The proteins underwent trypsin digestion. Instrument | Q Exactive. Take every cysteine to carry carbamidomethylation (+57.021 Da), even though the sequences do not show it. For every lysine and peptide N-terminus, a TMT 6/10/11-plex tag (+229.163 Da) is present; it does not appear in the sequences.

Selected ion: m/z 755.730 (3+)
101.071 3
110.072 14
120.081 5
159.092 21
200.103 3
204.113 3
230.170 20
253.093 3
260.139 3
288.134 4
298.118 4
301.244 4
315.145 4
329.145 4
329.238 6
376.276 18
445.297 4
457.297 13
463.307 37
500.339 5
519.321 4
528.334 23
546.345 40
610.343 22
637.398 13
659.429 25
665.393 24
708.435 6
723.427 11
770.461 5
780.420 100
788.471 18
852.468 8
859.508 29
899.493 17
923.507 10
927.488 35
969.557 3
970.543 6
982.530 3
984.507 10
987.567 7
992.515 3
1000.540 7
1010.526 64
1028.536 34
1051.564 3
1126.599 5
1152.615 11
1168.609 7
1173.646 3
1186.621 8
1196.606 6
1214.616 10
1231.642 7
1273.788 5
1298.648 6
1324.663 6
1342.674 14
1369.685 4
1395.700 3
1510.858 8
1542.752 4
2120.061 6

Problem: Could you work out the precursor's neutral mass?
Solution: 2264.168 Da, which is the difference m/z − 1.00728 multiplied by 3.

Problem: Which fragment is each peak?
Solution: {"y1 +K": 376.28, "y2 +S": 463.31, "y3 +M[+15.9949]": 610.34, "y4 +I": 723.43, "y5 +E": 852.47, "y6 +A": 923.51, "y7 +Q": 1051.56, "b1 +V": 329.24, "b2 +Q": 457.30, "b3 +A": 528.33, "b4 +H": 665.39, "b5 +D": 780.42, "b6 +F": 927.49, "b7 +T": 1028.54, "b8 +W": 1214.62, "b9 +Q": 1342.67, "b11 +AE": 1542.75, "y2-H2O": 445.30, "y3-CH4SO": 546.35, "y4-CH4SO": 659.43, "y5-CH4SO": 788.47, "y6-CH4SO": 859.51, "y7-CH4SO": 987.57, "y8-CH4SO": 1173.65, "b7-H2O": 1010.53, "b8-H2O": 1196.61, "b9-H2O": 1324.66, "b10-H2O": 1395.70, "a1": 301.24, "a3": 500.34, "a4": 637.40, "a6": 899.49, "a7": 1000.54, "a8": 1186.62, "QA internal": 200.10, "HD internal": 253.09, "TW-CO internal": 260.14, "TW internal": 288.13, "WQ internal": 315.15, "QAE internal": 329.15, "Imm-Q": 101.07, "Imm-H": 110.07, "Imm-F": 120.08, "Imm-W": 159.09, "whole tag": 230.17}

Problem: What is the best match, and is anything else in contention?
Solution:
1. VQAHDFTWQAEIM[+15.9949]SK, 99%